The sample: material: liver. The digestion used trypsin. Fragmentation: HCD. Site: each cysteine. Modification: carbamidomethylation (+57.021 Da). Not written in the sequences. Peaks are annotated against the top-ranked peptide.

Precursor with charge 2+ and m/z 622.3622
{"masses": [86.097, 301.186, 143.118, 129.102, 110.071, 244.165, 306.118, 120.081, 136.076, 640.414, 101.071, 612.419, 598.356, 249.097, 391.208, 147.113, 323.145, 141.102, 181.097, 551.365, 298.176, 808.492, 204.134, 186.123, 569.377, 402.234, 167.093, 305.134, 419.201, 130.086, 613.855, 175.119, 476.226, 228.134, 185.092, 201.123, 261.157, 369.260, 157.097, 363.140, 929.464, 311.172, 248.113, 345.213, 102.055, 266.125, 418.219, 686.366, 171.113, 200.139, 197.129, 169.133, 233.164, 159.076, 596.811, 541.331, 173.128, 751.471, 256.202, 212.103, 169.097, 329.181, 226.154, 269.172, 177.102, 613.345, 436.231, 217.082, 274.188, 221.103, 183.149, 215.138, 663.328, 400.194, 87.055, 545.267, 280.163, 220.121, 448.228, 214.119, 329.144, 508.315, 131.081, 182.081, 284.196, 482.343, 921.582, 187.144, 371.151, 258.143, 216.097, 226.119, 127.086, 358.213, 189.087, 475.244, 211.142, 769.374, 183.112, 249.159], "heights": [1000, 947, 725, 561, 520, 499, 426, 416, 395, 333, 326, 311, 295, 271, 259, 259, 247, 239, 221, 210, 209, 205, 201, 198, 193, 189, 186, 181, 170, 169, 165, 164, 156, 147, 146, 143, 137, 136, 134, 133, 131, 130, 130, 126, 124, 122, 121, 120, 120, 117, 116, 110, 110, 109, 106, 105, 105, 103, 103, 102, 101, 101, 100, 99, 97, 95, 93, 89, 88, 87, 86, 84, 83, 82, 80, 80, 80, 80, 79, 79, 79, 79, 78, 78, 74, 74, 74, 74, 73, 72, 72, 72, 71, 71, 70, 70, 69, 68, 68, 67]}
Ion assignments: none made
Top hit: unknown